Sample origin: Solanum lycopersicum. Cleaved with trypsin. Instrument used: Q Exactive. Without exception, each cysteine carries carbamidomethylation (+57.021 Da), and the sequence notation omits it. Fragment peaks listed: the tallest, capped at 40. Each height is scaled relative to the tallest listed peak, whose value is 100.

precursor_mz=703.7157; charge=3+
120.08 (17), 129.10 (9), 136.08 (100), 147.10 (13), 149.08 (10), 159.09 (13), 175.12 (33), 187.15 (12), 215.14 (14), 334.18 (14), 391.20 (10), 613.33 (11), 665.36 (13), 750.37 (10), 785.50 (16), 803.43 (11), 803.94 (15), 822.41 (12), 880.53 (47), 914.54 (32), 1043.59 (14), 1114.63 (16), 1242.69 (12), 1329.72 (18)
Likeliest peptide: LGYAVYISQAEEGAVAALKR
ID confidence: 90%
Close rivals: none in contention
Molecular formula: C95H153N25O29; Theoretical neutral mass: 2108.1266 Da; Backbone bonds with an ion: 9 of 19; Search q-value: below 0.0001; Source protein: Uncharacterized protein (LOC101248107, A0A3Q7GQM4); Organism: Solanum lycopersicum; Neutral mass: 2108.125 Da; Residues whose order the peaks leave open: L1-Y3, A4-V5, Y6-I7, G13-K19
Explained peaks:
136.08 Y immonium
175.12 y1
334.18 b3
391.20 GYAV internal
613.33 y12-17^2
665.36 y13^2
785.50 y8
803.43 y15^2
803.94 y15^2 iso1
914.54 y9
1043.59 y10
1114.63 y11
1242.69 y12
1329.72 y13